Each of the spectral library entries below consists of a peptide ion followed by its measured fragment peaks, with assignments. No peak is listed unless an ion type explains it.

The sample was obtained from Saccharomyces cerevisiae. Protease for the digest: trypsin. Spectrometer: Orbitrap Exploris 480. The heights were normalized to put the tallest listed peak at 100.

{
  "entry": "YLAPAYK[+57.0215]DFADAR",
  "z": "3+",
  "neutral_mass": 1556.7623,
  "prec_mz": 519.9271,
  "ms2": {"120.08": [3.4, "Imm-F"], "136.08": [100.0, "Imm-Y"], "141.10": [9.9, "int(AP-CO)"], "158.09": [3.1, "y1-NH3"], "169.10": [11.2, "int(AP)"], "175.12": [9.5, "y1"], "240.13": [2.8, "int(APA)"], "246.16": [26.5, "y2"], "249.16": [23.6, "a2"], "277.15": [10.8, "b2"], "332.16": [2.9, "int(PAY)"], "521.75": [3.9, "y8(2+)"], "557.27": [4.4, "y9(2+)"], "579.29": [7.9, "y5"], "605.80": [18.1, "y10(2+)"], "632.31": [2.6, "y11-H2O(2+)"], "641.31": [5.2, "y11(2+)"], "694.32": [13.9, "y6"], "879.43": [8.2, "y7"], "1042.49": [8.3, "y8"], "1113.53": [6.1, "y9"]}
}
Match confidence: fairly high